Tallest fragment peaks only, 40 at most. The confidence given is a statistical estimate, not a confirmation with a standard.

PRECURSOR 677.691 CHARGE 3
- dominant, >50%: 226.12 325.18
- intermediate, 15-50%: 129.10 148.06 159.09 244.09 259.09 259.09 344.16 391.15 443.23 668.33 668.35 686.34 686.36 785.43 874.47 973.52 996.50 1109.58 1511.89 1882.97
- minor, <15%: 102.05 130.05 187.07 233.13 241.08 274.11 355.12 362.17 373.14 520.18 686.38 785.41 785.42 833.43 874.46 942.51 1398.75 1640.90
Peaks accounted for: [(148.06, "y1+ +E"), (391.15, "y4+ +GGE"), (520.18, "y5+ +E"), (874.46, "y8+ +KLL"), (973.52, "y9+ +V"), (226.12, "b2+ +PQ"), (325.18, "b3+ +V"), (686.34, "b6+ +PYT"), (785.42, "b7+ +V"), (1398.75, "b12+"), (1511.89, "b13+ +L"), (1640.90, "b14+ +E"), (942.51, "b17++ +GGE"), (130.05, "y1-H2O+"), (259.09, "y2-H2O+"), (373.14, "y4-H2O+"), (668.35, "b6-H2O+"), (187.07, "EG internal"), (244.09, "EGG internal"), (274.11, "SW internal"), (344.16, "PYT-H2O internal"), (362.17, "PYT internal"), (102.05, "imm E"), (159.09, "imm W")]
Peptide candidates:
1. PQVPYTVSWVKLLEGGEE: 0.99
Matched intensity: 68%
Backbone bonds with an ion: 10 of 17
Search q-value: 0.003
Taxon: Homo sapiens
Measured neutral mass: 2030.051 Da
Order not fixed by the main ion series: P1-Q2, P4-T6, S8-W9, K11-L12, G15-E17

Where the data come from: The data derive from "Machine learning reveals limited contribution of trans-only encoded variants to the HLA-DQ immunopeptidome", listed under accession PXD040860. Sample organism: Homo sapiens. Conditions of this sample: run type: fraction series; strain: IHW09013; material: HLA-homozygous B lymphoblastoid cells; medium: RPMI with 15% fetal bovine serum and sodium pyruvate; extract: HLA-DQ-bound peptides (SPVL3 antibody affinity eluate); fraction: RP-HPLC fraction 29. Proteolytic digestion was not part of the sample preparation. Recorded on TripleTOF 5600.